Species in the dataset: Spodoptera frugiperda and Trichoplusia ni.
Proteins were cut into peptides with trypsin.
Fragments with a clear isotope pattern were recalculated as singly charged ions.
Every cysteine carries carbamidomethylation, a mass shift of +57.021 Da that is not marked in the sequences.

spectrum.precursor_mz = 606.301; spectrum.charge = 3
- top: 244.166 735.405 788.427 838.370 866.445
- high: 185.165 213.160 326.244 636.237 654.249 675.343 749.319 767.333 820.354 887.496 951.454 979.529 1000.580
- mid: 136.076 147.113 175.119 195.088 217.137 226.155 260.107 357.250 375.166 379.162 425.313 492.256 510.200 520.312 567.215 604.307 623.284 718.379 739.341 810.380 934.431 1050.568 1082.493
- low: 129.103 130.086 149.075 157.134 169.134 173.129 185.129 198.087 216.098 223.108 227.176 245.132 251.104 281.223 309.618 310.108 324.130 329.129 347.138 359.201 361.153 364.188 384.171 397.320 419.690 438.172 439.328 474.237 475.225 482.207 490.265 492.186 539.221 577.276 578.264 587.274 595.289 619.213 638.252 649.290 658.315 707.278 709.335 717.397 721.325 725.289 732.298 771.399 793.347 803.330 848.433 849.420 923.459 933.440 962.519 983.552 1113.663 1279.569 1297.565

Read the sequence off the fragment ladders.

The precursor has m/z 606.301 and charge 3+, which gives a neutral mass of 1815.881 Da.

y ladder (C-terminus first), start = water + proton (19.018):
y1 147.113: +128.095 = K
y2 244.166: +97.053 = P
y3 357.250: +113.084 = L/I
y4 520.312: +163.062 = Y
y6 735.405: +215.093 = possibly N + T, or Q + S
y7 866.445: +131.040 = M
y8 979.529: +113.084 = L/I
y9 1050.568: +71.039 = A
From the last y ion to the whole peptide (MH+): 766.32 = residues left unassigned

b series, N-terminal residue first, counted from a proton (1.007):
b2 195.088: +194.081 = possibly G + H
b3 324.130: +129.042 = E
b4 438.172: +114.042 = N
b5 567.215: +129.043 = E
b6 654.249: +87.034 = S
b7 767.333: +113.084 = L/I
b8 838.370: +71.037 = A
b9 951.454: +113.084 = L/I
b10 1082.493: +131.039 = M

Partial sequence: [194.081 Da]ENESLALM[215.093 Da]YLPK. Read L as L or I.

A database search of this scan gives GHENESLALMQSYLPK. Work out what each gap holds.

Gap 194.081 -> GH (194.080)
Gap 215.093 -> QS (215.091)
Peptide mass: 1815.883 Da (calculated).

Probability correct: 99%
Fragment assignments: y1-H2O+ = 129.10, y1-NH3+ = 130.09, immonium Y = 136.08, y1+ = 147.11, int LA-CO = 157.13, int LA = 185.13, b2+ = 195.09, int QS-H2O = 198.09, int QS = 216.10, int LM-CO = 217.14, int SY-CO = 223.11, y2-H2O+ = 226.16, y2+ = 244.17, int LM = 245.13, int SY = 251.10, int MQ = 260.11, b3+ = 324.13, int MQS-H2O = 329.13, int MQS = 347.14, y3+ = 357.25, y6-H2O++ = 359.20, int QSY-H2O = 361.15, int SYL = 364.19, b7-H2O++ = 375.17, int QSY = 379.16, b7++ = 384.17, b8++ = 419.69, b4+ = 438.17, y8++ = 490.27, int MQSY = 510.20, y4+ = 520.31, a5+ = 539.22, b5+ = 567.22, b6-H2O+ = 636.24, b12++ = 649.29, b6+ = 654.25, y6-H2O+ = 717.40, y6-NH3+ = 718.38, y6+ = 735.41, a7+ = 739.34, b7-H2O+ = 749.32, b7+ = 767.33, a8+ = 810.38, b8-H2O+ = 820.35, b8+ = 838.37, y7-H2O+ = 848.43, y7-NH3+ = 849.42, y7+ = 866.45, a9+ = 923.46, b9-H2O+ = 933.44, b9-NH3+ = 934.43, b9+ = 951.45, y8+ = 979.53, y9+ = 1050.57, b10+ = 1082.49, b12-H2O+ = 1279.57